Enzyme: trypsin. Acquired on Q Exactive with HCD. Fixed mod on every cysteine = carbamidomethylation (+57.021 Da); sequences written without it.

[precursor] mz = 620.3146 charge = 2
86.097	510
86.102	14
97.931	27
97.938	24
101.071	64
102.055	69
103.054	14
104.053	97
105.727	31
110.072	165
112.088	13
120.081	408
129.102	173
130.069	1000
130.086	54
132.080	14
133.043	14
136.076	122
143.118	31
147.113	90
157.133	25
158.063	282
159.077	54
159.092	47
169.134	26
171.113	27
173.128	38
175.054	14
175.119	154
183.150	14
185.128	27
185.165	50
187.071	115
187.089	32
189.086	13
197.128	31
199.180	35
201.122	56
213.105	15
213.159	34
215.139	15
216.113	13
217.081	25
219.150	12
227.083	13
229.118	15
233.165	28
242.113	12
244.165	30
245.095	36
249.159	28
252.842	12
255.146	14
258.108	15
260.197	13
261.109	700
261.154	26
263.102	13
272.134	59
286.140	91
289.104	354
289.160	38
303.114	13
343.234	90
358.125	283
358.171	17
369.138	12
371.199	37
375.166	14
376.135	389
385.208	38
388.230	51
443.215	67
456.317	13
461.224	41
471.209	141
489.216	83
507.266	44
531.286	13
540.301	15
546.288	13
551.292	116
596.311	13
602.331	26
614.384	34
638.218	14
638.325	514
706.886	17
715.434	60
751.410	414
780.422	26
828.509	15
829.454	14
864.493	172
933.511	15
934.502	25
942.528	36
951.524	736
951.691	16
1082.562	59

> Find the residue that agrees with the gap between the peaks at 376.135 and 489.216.
Between the peaks lies a gap of 113.081, matching leucine or isoleucine (L/I), for which the residue mass is 113.084.

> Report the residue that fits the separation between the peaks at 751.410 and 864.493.
A residue mass of 113.084, that of leucine or isoleucine (L/I), matches the observed gap of 113.083.

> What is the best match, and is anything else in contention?
1. (+26)-MMSLLSYVNR (probable)

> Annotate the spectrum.
130.069,a1
951.524,y8
261.109,a2
638.325,y5
86.097,imm(L/I)
751.410,y6
376.135,b3
289.104,b2
358.125,b3-H2O
158.063,b1
864.493,y7
175.119,y1
471.209,b4-H2O
136.076,imm(Y)
551.292,y4
104.053,imm(M)
489.216,b4
1082.562,y9
272.134,y2-NH3
201.122,internal SL
388.230,y3
461.224,a4
173.128,internal SL-CO
289.160,y2
371.199,y3-NH3
934.502,y8-NH3
933.511,y8-H2O
112.088,imm(R-NH3)

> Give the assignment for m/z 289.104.
The peak at m/z 289.104 is assigned to b2, which represents the first 2 residues (MM), charge 1+.

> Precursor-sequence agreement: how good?
The theoretical m/z is 620.3149, which gives an error of -0.4 ppm.